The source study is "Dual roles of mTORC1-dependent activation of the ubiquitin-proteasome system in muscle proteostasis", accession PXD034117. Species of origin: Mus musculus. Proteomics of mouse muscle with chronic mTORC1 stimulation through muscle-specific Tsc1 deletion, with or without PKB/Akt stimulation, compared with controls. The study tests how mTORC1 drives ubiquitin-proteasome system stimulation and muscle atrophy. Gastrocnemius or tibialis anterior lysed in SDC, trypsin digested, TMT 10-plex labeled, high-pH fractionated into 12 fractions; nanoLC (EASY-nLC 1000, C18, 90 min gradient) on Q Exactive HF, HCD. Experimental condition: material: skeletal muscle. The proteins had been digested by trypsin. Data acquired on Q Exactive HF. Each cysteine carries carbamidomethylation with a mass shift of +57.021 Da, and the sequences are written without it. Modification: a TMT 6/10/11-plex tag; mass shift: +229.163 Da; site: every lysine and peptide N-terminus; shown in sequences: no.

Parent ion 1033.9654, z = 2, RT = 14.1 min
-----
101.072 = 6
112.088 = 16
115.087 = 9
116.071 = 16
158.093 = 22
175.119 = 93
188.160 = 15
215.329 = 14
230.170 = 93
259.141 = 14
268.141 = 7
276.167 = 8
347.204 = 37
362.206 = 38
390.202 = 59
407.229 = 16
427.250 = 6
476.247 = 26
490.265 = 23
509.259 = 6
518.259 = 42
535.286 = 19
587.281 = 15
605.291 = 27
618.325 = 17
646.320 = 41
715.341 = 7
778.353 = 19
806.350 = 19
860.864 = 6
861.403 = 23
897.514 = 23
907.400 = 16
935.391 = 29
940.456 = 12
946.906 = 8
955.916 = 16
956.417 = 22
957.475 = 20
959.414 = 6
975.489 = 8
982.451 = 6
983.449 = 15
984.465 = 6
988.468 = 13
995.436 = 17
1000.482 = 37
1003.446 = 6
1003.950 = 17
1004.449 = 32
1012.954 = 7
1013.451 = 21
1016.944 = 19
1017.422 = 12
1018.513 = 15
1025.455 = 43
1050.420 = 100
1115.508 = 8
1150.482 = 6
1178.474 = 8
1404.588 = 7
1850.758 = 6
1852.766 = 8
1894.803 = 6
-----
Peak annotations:
1050.420 b6
230.170 cleaved tag
175.119 y1
390.202 b1
1025.455 precursor-NH3++
518.259 b2
646.320 b3
362.206 a1
1000.482 y8-NH3
347.204 y3
935.391 b5
605.291 y5
476.247 y4
490.265 a2
158.093 y1-NH3
806.350 b4
778.353 a4
618.325 a3
907.400 a5
112.088 immonium R-NH3
587.281 y5-H2O
259.141 y2-NH3
276.167 y2
1115.508 y9-NH3
1178.474 b7
946.906 b13++
1404.588 y11-NH3
1150.482 a7
860.864 b11++
101.072 immonium Q
509.259 y8++
Candidate peptides:
#1 CQQCEDQQREEATR [very high]
PTMs: only the fixed ones | Formula: C76[13C]4H132N27[15N]O32S2 | Matched intensity: 67% | Bonds covered: 12 of 13 | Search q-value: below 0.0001 | From protein: Sarcolemmal membrane-associated protein (Slmap, Q3URD3) | Residues: 658-671